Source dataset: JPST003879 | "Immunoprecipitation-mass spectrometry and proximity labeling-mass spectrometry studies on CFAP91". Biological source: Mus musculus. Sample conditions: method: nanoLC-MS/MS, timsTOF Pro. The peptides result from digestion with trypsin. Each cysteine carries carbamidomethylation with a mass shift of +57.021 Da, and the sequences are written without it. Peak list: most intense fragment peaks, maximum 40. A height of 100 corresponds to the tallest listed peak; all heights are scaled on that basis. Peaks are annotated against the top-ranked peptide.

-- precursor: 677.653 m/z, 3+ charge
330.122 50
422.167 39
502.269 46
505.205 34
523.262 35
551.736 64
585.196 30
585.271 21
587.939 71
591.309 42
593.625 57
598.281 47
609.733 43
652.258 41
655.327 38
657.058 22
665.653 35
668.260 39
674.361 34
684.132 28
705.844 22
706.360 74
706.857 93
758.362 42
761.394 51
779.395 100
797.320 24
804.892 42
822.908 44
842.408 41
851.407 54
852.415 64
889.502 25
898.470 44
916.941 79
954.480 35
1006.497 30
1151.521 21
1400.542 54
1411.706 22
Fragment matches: 655.327: y10²⁺, 705.844: y11²⁺ +T, 779.395: y12²⁺ +F, 822.908: y13²⁺ +S, 851.407: y14²⁺ +G, 842.408: y14-H2O²⁺
Best candidate: EAEGSFTEYEKEIEELK
Assignment confidence: fairly high
Mods: none
Protein match: Nuclear autoantigenic sperm protein (Nasp, Q99MD9)
Residues whose order the peaks leave open: E1-E3, E8-K17